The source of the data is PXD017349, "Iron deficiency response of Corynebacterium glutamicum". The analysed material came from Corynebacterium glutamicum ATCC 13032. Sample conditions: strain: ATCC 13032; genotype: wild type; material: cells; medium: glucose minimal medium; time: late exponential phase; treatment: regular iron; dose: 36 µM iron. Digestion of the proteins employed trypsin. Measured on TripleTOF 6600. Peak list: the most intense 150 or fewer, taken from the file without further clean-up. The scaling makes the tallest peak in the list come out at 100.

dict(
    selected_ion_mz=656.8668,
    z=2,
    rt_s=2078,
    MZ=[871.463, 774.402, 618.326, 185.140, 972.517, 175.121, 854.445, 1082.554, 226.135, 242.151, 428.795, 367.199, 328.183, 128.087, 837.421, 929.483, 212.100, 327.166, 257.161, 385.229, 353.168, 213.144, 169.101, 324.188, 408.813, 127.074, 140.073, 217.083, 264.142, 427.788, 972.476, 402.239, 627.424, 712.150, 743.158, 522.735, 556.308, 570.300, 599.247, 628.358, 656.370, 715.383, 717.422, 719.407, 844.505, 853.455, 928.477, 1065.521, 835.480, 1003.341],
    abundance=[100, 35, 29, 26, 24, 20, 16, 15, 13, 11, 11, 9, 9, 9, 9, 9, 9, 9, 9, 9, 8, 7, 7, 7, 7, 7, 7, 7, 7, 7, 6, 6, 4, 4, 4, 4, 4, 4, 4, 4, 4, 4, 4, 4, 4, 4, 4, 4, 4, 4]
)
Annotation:
175.121 y1
217.083 int(SE)
242.151 int(LQ)
257.161 y2-NH3
324.188 b3-NH3
327.166 int(QTP)
402.239 y3
618.326 y5
774.402 y7
853.455 y8-H2O
854.445 y8-NH3
871.463 y8
972.517 y9
1082.554 y10-H2O
First choice: VLQTPGVSEQVR, probability 99%
Modified residues: none
Formula: C56H97N17O19
Calculated mass: 1311.7147 Da
Error: +3.3 ppm
Intensity explained: 54%
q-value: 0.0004
Precursor neutral mass: 1311.719 Da
Order taken from the database: V1-Q3, G6-V7, S8-E9, Q10-V11